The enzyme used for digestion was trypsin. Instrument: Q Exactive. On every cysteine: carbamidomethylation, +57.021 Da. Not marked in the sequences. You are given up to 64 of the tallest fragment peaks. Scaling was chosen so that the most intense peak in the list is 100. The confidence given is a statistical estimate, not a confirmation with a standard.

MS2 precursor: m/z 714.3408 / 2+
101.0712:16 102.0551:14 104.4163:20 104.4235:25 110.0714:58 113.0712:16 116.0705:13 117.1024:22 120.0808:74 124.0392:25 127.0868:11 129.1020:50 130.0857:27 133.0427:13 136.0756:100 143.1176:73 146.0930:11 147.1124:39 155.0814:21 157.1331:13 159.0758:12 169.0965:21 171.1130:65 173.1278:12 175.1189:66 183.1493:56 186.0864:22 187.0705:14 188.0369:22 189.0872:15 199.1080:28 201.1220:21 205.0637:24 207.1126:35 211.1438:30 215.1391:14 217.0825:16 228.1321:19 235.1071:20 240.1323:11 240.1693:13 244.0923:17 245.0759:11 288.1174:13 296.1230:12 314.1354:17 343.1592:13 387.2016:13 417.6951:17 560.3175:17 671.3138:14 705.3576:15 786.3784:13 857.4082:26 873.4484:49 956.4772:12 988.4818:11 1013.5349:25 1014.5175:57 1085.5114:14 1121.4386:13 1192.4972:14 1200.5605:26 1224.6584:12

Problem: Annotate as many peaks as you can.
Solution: y1 +R at 175.1189, y6 at 786.3784, y7 +A at 857.4082, y8 +V at 956.4772, y9 +E at 1085.5114, y10 +D at 1200.5605, b2 +VQ at 228.1321, b3 +D at 343.1592, imm. Q at 101.0712, imm. E at 102.0551, imm. F at 120.0808, imm. Y at 136.0756

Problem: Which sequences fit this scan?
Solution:
- VQDEVAATYFER - 99%

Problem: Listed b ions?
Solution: b2 and b3.

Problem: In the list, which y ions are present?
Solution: y1, y6, y7, y8, y9 and y10.

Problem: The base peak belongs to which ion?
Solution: m/z 136.0756 is imm. Y: the immonium ion of tyrosine.